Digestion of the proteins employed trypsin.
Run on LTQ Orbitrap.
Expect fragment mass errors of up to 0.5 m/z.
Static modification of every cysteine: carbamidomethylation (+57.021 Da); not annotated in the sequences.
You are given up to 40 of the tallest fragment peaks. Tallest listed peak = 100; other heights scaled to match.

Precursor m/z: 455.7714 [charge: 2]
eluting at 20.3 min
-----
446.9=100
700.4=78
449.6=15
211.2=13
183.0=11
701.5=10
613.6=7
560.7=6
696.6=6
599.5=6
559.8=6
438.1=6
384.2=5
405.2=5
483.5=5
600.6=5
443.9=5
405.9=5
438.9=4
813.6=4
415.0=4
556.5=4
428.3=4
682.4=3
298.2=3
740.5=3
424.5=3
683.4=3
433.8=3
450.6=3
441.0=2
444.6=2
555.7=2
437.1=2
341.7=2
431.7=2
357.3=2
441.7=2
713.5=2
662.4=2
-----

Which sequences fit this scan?
PLSGPVNVK - 98%

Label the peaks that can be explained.
mz,ion
556.5,y5
700.4,y7
813.6,y8
211.2,b2
298.2,b3
682.4,y7-18
183.0,a2
446.9,p-18^2
701.5,y7 iso1

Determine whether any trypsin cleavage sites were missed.
No site was missed.

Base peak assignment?
m/z 446.9 is identified as p-18^2, representing the whole peptide after loss of water.

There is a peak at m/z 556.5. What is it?
That's y5 at m/z 556.5, in other words the last 5 residues (PVNVK), charge 1+.